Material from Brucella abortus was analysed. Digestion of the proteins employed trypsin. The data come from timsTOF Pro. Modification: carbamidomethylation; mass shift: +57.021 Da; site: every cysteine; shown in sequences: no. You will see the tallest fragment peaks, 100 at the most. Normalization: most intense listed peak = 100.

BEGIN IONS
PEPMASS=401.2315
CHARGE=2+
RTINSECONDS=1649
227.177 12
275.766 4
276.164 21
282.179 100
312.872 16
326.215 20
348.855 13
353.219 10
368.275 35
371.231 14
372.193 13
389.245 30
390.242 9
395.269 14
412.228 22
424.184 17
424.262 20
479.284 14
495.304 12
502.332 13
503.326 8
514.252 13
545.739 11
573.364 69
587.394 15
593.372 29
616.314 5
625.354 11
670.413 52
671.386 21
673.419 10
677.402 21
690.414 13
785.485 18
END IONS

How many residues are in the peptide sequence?
Peptide length = 7 residues.

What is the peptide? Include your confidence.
{"MPALLEK": "98%"}

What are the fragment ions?
internal PAL: 282.179
y3-H2O: 371.231
y3: 389.245
y4: 502.332
y5: 573.364
y6: 670.413

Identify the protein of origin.
2-dehydro-3-deoxyphosphooctonate aldolase (kdsA, Q57D06), residues 260 to 266.

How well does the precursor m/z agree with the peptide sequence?
The calculated m/z comes out at 401.2306, for an error of +2.3 ppm.

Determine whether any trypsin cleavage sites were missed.
No, none.

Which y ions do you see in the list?
y3, y4, y5 and y6.